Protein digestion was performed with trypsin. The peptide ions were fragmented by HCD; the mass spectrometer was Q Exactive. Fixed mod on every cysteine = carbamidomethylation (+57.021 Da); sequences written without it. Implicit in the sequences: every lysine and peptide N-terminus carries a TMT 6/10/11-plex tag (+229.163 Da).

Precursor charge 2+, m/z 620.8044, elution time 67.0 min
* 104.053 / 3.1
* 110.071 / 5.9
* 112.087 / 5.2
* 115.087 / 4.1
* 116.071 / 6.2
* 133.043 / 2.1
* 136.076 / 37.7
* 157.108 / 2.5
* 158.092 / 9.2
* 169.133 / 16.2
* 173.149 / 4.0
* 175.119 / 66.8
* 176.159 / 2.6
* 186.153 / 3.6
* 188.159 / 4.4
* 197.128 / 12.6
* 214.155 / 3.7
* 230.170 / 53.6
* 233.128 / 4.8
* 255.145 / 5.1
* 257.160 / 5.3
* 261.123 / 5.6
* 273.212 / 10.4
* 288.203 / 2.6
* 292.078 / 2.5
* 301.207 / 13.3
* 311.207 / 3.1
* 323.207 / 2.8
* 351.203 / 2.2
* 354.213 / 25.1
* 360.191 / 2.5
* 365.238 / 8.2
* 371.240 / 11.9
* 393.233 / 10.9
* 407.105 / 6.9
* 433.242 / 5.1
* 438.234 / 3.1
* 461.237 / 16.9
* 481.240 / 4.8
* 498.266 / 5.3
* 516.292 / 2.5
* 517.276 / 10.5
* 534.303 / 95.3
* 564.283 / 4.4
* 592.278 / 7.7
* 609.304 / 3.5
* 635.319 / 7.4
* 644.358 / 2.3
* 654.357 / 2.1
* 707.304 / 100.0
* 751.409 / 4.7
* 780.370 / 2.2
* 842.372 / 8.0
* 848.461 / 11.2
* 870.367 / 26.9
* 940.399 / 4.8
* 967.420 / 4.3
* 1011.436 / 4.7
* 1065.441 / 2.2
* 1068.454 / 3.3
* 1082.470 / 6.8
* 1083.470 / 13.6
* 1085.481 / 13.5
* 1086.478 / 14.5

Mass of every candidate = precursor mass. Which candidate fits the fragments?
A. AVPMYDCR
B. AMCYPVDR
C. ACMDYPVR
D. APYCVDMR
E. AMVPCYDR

Candidate C: ACMDYPVR. The b and y ions that match come to 3 for A, 4 for B, 11 for C, 3 for D and 3 for E.

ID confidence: 99%
Peak identities: 707.304 (b4) | 534.303 (y4) | 175.119 (y1) | 230.170 (cleaved tag) | 136.076 (Imm-Y) | 870.367 (b5) | 354.213 (y3-NH3) | 461.237 (b2) | 169.133 (internal PV-CO) | 301.207 (b1) | 197.128 (internal PV) | 371.240 (y3) | 517.276 (y4-NH3) | 273.212 (a1) | 158.092 (y1-NH3) | 842.372 (a5) | 592.278 (b3) | 407.105 (internal CMD) | 261.123 (internal YP) | 257.160 (y2-NH3) | 112.087 (Imm-R-NH3) | 433.242 (a2) | 940.399 (y7) | 233.128 (internal YP-CO) | 564.283 (a3) | 967.420 (b6) | 104.053 (Imm-M) | 157.108 (y1-H2O) | 516.292 (y4-H2O) | 292.078 (internal CM) | 360.191 (internal YPV) | 780.370 (y6) | 133.043 (Imm-C(cam))